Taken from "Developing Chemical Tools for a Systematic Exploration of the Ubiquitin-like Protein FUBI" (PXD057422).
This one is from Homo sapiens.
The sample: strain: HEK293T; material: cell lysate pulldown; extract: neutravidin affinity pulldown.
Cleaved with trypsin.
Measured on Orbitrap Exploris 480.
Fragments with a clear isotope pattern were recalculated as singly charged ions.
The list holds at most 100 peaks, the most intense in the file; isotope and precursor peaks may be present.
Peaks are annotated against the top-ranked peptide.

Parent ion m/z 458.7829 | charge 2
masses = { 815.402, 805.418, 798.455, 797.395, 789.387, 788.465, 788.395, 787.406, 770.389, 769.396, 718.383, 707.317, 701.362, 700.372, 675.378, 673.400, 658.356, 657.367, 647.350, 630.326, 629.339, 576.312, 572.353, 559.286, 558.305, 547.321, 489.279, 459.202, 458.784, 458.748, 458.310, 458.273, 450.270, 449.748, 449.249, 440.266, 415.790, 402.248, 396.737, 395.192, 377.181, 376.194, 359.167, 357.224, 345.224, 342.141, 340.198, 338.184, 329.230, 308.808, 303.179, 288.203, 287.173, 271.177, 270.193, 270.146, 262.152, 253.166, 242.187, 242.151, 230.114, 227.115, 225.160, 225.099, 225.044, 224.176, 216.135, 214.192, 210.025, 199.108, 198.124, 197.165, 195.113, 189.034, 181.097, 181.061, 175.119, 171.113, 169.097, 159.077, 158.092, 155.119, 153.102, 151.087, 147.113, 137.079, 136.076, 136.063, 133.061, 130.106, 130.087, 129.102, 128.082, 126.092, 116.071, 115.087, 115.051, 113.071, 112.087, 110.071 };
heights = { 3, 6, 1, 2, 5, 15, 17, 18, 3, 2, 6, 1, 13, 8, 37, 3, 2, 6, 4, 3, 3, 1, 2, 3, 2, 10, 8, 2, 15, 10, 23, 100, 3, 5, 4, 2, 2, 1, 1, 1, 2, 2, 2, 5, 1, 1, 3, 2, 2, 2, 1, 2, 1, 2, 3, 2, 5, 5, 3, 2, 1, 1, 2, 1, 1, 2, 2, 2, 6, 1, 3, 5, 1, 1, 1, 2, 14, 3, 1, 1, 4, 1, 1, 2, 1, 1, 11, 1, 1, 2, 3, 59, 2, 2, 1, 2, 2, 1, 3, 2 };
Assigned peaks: y1+ +R at 175.119, y2+ +L at 288.203, y7+ at 788.465, b2+ +KS at 216.135, b3+ +A at 287.173, y1-NH3+ at 158.092, y2-H2O+ at 270.193, y2-NH3+ at 271.177, b2-H2O+ at 198.124, b2-NH3+ at 199.108, b3-NH3+ at 270.146, b5-H2O++ at 242.151, parent-NH3++ at 450.270, parent++ at 458.784, immonium R-NH3 at 112.087
Leading candidate: KSATLQLR
Reliability: toss-up
Not ruled out: KSKSPTLR (long shot)
The evidence is split between these peptides.
Neutral mass: 915.551 Da